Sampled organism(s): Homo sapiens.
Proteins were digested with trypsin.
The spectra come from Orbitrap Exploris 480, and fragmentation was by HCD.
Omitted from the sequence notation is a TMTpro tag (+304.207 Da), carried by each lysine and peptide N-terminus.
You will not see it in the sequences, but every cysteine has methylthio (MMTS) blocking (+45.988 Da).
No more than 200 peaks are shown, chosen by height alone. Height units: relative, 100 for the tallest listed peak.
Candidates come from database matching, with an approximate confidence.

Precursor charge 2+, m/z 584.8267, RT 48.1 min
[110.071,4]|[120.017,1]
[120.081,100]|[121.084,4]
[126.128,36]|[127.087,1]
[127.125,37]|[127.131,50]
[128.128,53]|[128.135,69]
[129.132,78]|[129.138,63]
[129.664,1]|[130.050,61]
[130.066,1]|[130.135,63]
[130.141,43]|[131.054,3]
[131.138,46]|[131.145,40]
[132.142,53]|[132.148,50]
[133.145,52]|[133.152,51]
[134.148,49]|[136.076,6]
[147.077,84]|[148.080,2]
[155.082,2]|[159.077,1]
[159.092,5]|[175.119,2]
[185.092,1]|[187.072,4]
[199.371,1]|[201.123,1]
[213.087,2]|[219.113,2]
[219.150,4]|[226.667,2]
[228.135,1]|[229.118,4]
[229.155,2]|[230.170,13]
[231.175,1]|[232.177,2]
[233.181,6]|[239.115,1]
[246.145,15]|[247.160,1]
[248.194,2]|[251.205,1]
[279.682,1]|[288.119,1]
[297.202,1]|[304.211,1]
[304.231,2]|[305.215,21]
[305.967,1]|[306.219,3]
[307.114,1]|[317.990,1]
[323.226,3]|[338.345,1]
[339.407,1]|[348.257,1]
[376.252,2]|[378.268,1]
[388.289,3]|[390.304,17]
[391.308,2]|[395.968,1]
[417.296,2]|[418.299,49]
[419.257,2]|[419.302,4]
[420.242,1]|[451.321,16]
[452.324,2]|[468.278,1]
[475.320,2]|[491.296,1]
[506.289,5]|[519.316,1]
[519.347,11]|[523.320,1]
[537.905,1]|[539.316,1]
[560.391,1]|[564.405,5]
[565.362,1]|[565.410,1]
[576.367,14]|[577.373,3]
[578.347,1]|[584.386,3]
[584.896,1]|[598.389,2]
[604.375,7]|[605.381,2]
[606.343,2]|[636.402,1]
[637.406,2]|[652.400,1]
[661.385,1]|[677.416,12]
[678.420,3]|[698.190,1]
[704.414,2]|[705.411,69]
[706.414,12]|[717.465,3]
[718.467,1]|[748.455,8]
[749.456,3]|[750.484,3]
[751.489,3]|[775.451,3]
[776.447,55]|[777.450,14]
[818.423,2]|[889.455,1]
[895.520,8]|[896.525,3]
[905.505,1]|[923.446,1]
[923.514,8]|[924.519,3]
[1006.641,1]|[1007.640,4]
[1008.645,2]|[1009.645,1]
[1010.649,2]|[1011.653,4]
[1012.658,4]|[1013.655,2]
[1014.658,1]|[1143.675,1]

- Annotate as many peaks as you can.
  147.077 y1 +Q | 246.145 y2 +V | 418.299 b1 +I | 519.347 b2 +T | 576.367 b3 +G | 705.411 b4 +E | 776.447 b5 +A | 923.514 b6 +F | 228.135 y2-H2O | 229.118 y2-NH3 | 905.505 b6-H2O | 390.304 a1 | 677.416 a4 | 748.455 a5 | 895.520 a6 | 159.077 internal TG | 187.072 internal GE | 219.113 internal AF | 288.119 internal TGE | 120.081 imm F | 305.215 tag ion | 126.128 reporter ion | 127.125 reporter ion | 127.131 reporter ion | 128.128 reporter ion | 128.135 reporter ion | 129.132 reporter ion | 129.138 reporter ion | 130.135 reporter ion | 130.141 reporter ion | 131.138 reporter ion | 131.145 reporter ion | 132.142 reporter ion | 132.148 reporter ion | 133.145 reporter ion | 133.152 reporter ion | 134.148 reporter ion | 121.084 imm F M+1 | 148.080 y1 M+1 | 306.219 tag ion M+1 | 391.308 a1 M+1 | 419.302 b1 M+1 | 577.373 b3 M+1 | 678.420 a4 M+1 | 706.414 b4 M+1 | 749.456 a5 M+1 | 777.450 b5 M+1 | 896.525 a6 M+1 | 924.519 b6 M+1

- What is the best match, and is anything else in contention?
  ITGEAFVQ (99%)

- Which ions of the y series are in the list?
  y1 and y2.

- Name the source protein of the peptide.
  Heterogeneous nuclear ribonucleoprotein F (HNRNPF, P52597), residues 151 to 158.

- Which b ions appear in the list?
  b1, b2, b3, b4, b5 and b6.